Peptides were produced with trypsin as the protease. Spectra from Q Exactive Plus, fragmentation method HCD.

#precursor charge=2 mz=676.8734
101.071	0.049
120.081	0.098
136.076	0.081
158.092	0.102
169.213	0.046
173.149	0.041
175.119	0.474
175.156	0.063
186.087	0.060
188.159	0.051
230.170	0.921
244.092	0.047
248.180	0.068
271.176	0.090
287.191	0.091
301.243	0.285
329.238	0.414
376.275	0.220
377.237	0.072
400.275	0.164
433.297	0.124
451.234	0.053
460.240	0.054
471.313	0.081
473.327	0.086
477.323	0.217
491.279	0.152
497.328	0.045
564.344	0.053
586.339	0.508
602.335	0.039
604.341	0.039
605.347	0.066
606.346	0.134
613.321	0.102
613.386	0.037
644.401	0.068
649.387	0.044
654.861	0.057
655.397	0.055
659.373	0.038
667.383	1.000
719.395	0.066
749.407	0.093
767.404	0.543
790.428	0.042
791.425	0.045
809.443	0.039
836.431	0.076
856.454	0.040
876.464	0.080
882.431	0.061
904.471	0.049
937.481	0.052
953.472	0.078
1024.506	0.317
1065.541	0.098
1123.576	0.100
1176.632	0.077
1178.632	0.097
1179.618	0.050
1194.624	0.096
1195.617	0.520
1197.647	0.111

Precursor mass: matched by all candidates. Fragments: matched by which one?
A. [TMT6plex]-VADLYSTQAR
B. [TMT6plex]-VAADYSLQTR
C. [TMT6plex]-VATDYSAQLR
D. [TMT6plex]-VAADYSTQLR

The peptide is [TMT6plex]-VAADYSTQLR (D). b and y ions with a match: 6 for A, 13 for B, 8 for C and 15 for D.

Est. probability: 99%
What each peak is: 101.071 = immonium Q; 136.076 = immonium Y; 158.092 = y1-NH3; 175.119 = y1; 230.170 = whole tag; 271.176 = y2-NH3; 301.243 = a1; 329.238 = b1; 400.275 = b2; 471.313 = b3; 586.339 = b4; 604.341 = y5; 749.407 = b5; 767.404 = y6; 836.431 = b6; 882.431 = y7; 937.481 = b7; 953.472 = y8; 1024.506 = y9; 1065.541 = b8; 1178.632 = b9